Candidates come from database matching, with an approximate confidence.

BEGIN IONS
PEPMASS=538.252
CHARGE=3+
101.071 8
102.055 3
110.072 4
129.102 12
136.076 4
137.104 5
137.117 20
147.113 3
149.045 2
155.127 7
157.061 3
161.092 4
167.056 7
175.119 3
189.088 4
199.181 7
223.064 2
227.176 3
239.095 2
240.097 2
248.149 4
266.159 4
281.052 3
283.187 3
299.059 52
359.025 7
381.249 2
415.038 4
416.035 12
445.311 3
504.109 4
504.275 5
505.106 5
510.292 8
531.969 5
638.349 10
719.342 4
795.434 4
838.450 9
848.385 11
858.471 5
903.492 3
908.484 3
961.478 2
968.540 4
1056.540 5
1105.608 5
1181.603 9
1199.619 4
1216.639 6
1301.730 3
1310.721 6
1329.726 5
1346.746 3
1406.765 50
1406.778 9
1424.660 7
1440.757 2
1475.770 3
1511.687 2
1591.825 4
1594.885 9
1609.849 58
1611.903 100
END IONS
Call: TSGSENEGEYNPGK(+8)K(+8)
Estimated probability: 0.50
Other candidates: another sequence or form [0.50]
Annotated peaks:
  102.055 imm. E
  136.076 imm. Y
  137.117 y1-H2O
  155.127 y1
  161.092 a2
  189.088 b2
  445.311 y4
  908.484 y8
  1424.660 y13
  1511.687 y14

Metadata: Sample species: Gallus gallus. Recorded for this sample: material: mitotic chromosome scaffold; silac mix: SMC2 on versus SMC2 off. Cleaved with trypsin. Instrument: LTQ Orbitrap Velos.